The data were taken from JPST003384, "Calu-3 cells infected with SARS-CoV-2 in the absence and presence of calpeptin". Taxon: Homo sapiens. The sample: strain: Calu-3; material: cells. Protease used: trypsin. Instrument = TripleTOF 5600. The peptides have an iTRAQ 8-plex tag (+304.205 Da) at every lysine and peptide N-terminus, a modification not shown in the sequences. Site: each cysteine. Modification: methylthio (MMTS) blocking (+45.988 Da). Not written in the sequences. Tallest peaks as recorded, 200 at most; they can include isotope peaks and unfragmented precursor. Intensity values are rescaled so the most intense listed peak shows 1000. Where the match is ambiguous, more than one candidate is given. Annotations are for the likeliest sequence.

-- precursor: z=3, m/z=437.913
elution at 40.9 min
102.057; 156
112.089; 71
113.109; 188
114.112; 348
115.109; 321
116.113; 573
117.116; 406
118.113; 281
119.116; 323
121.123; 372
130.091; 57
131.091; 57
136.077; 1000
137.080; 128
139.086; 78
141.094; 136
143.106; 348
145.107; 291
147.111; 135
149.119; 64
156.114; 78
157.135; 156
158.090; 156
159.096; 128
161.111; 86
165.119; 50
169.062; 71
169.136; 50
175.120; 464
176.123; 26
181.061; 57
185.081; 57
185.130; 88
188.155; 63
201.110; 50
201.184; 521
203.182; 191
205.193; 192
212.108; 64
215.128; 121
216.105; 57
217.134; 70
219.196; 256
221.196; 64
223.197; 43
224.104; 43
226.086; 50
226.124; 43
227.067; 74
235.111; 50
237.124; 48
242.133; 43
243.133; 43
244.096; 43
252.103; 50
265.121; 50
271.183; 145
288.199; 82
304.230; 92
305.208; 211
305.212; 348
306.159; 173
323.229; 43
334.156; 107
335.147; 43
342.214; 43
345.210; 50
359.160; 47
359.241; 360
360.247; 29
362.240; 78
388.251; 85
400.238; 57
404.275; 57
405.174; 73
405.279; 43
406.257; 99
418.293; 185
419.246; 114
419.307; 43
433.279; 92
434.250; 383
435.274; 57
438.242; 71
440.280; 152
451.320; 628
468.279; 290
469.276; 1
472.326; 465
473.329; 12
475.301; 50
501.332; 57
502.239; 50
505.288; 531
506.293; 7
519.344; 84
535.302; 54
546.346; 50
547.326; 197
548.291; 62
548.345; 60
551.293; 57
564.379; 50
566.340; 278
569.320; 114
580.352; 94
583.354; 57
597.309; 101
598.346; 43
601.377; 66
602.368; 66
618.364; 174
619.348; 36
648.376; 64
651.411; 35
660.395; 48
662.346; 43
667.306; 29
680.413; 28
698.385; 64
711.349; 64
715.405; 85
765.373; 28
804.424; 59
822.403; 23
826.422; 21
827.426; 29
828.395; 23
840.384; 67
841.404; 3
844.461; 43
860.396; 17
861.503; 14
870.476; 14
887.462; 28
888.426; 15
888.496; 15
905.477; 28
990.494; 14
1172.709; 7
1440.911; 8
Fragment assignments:
- y1 +R, 175.120
- y2 +L, 288.199
- y3 +A, 359.241
- y4 +L, 472.326
- y5 +E, 601.377
- y6 +N, 715.405
- y7 +E, 844.461
- b1 +Y, 468.279
- b2 +E, 597.309
- b3 +N, 711.349
- y1-NH3, 158.090
- y3-NH3, 342.214
- y5-H2O, 583.354
- y6-NH3, 698.385
- y7-NH3, 827.426
- b4-H2O, 822.403
- a1, 440.280
- a2, 569.320
- Imm-Y, 136.077
- cleaved tag, 305.212
- reporter, 113.109
- reporter, 114.112
- reporter, 115.109
- reporter, 116.113
- reporter, 117.116
- reporter, 118.113
- reporter, 119.116
- Imm-Y isotope, 137.080
- y1 isotope, 176.123
- y3 isotope, 360.247
- y4 isotope, 473.329
Peptide: YENELALR
Confidence: 99%
Modifications: only the fixed ones
Molecular formula: C51[13C]7H94N15[15N]O18
Calculated mass: 1310.7137 Da
Intensity explained: 39%
Bond coverage: 7 of 7
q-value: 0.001